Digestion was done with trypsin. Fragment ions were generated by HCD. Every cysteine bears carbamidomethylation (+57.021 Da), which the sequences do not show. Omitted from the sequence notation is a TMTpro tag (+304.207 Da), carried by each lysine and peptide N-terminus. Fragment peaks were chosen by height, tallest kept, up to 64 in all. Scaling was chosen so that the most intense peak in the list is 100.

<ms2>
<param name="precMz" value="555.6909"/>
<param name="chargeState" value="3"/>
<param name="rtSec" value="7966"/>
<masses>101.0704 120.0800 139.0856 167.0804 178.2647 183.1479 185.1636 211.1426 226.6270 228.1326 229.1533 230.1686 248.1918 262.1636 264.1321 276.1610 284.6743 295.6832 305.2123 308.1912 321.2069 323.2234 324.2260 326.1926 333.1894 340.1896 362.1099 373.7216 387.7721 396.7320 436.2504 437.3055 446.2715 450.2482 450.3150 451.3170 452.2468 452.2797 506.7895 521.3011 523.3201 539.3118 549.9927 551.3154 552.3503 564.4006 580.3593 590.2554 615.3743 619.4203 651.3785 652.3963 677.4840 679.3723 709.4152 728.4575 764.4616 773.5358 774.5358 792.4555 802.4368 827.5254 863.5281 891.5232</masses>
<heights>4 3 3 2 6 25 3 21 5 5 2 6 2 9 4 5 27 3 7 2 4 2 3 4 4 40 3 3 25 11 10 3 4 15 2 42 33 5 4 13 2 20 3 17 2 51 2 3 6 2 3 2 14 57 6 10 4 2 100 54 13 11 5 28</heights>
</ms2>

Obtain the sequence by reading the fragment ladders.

Precursor (3+) at m/z 555.6909: neutral mass 1664.051 Da.

Series: y; read from: C-terminus; start: water plus a proton (19.018):
y1 451.3170: +432.2992 = K(+304.21)
y2 564.4006: +113.0836 = L/I
y3 677.4840: +113.0834 = L/I
y4 774.5358: +97.0518 = P
Subtract the last y ion from the whole peptide (MH+): 890.52 = an unread stretch

b ladder from the N-terminus, baseline proton = 1.007:
b1 452.2468: +451.2395 = M(+15.99) with the terminal +304.21
b2 551.3154: +99.0686 = V
b3 679.3723: +128.0569 = Q
b4 792.4555: +113.0832 = L/I
b5 891.5232: +99.0677 = V

Match: M(ox)VQLVPLLK, calculated mass 1664.056 Da. The ladders do not distinguish L from I.

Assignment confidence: 0.99
Annotated peaks: 774.54 y4; 679.37 b3; 792.46 b4; 564.40 y2; 451.32 y1; 452.25 b1; 891.52 b5; 387.77 y4^2; 183.15 int(PL-CO); 211.14 int(PL); 551.32 b2; 677.48 y3; 827.53 b5-CH4SO; 728.46 b4-CH4SO; 305.21 whole tag; 615.37 b3-CH4SO; 863.53 a5; 228.13 int(VQ); 764.46 a4; 101.07 Imm-Q; 324.23 int(PLL); 437.31 y5^2; 651.38 a3; 523.32 a2